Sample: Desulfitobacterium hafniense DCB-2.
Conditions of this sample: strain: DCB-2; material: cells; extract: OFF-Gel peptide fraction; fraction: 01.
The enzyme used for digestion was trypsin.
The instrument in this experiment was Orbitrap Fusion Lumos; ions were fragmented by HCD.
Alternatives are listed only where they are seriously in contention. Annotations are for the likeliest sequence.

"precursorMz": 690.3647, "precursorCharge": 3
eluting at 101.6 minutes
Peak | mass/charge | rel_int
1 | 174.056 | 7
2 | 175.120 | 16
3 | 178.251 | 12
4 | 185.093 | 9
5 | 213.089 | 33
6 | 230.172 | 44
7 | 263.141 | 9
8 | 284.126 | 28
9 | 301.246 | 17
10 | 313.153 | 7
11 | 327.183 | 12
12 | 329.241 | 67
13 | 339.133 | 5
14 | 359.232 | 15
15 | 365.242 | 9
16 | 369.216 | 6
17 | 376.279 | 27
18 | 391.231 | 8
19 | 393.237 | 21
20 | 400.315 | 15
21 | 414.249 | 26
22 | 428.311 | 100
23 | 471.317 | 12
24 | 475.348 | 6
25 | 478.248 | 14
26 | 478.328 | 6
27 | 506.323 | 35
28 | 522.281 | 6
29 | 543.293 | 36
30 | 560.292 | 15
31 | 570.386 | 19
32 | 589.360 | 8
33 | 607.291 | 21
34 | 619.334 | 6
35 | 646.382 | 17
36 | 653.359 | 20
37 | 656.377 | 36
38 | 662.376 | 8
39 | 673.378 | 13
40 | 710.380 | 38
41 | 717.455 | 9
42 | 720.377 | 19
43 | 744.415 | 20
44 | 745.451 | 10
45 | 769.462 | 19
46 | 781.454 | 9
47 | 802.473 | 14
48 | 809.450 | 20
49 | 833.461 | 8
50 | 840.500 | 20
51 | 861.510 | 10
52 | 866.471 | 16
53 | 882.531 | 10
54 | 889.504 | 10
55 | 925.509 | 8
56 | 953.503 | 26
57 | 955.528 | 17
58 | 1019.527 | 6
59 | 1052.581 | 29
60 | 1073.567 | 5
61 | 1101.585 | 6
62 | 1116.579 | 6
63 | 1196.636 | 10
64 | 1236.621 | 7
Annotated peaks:
- y1, 175.12
- y4, 478.25
- y5, 607.29
- y6, 720.38
- y7, 833.46
- y9, 1019.53
- y10, 1116.58
- b1, 393.24
- b2, 506.32
- b3, 653.36
- b4, 710.38
- b5, 809.45
- b6, 866.47
- b7, 953.50
- b10, 1236.62
- y4-CH4SO, 414.25
- y5-CH4SO, 543.29
- y6-CH4SO, 656.38
- y7-CH4SO, 769.46
- y8-CH4SO, 840.50
- y9-CH4SO, 955.53
- y10-CH4SO, 1052.58
- y12-CH4SO, 1196.64
- b3-CH4SO, 589.36
- b4-CH4SO, 646.38
- b5-CH4SO, 745.45
- b6-CH4SO, 802.47
- b7-CH4SO, 889.50
- b9-CH4SO, 1101.59
- a1, 365.24
- a2, 478.33
- a5, 781.45
- a7, 925.51
- internal PDA, 284.13
- cleaved tag, 230.17
Ranking:
1. [+229.1629]-YLM[+15.9949]GVGSPDALIEGVM[+15.9949]R, probability 0.99
Formula: C87[13C]4H150N21[15N]O28S2 | Mass error: +9.0 ppm | Intensity explained: 57% | Cleavages seen: 13 of 16 | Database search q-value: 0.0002 | Source protein: Queuine tRNA-ribosyltransferase (tgt, B8FQV2) | Stretches of unproven order: D9-A10, G14-M16